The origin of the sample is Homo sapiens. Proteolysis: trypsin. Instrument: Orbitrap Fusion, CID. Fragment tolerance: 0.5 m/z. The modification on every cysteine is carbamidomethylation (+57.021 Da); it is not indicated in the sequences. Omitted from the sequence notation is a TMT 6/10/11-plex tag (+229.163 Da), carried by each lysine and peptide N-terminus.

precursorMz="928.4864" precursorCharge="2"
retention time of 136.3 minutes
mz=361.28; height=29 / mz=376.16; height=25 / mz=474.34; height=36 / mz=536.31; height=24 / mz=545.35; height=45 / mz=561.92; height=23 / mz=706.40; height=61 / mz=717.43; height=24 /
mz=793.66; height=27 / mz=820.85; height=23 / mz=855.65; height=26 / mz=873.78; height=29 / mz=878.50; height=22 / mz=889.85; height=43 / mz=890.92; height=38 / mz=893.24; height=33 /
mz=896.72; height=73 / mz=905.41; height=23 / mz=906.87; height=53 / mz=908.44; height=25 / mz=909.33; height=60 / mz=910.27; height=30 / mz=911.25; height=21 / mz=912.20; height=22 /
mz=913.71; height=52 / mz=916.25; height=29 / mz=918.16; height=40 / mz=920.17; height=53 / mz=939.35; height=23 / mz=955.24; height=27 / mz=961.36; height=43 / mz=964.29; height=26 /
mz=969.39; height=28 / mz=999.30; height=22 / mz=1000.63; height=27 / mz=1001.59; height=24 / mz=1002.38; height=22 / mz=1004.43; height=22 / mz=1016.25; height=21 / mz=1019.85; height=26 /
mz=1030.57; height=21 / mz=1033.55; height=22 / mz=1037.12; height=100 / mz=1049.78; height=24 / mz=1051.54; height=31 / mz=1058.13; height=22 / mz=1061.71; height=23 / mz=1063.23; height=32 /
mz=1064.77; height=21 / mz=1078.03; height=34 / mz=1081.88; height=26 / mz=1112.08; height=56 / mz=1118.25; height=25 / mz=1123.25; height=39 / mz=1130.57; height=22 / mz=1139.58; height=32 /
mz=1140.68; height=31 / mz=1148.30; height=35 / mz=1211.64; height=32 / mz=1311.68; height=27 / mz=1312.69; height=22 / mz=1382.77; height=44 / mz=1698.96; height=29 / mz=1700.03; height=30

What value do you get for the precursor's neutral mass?
Mass (neutral) 1854.958 Da, computed as (m/z − 1.00728) × 2.

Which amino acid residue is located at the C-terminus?
Residue: lysine (K).

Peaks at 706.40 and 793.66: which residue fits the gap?
A difference of 87.26 is observed; it matches serine (S), residue mass 87.03.

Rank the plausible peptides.
- MLATACWSGLCK (prob. 99%)

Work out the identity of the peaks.
361.28 [b1+]; 376.16 [y1+]; 474.34 [b2+]; 536.31 [y2+]; 545.35 [b3+]; 706.40 [y4+]; 717.43 [b5+]; 793.66 [y5+]; 1139.58 [y7+]; 1311.68 [y9+]; 1312.69 [y9+ iso1]; 1382.77 [y10+]

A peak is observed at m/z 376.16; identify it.
m/z 376.16 = y1+; the last residue (K), charge 1+.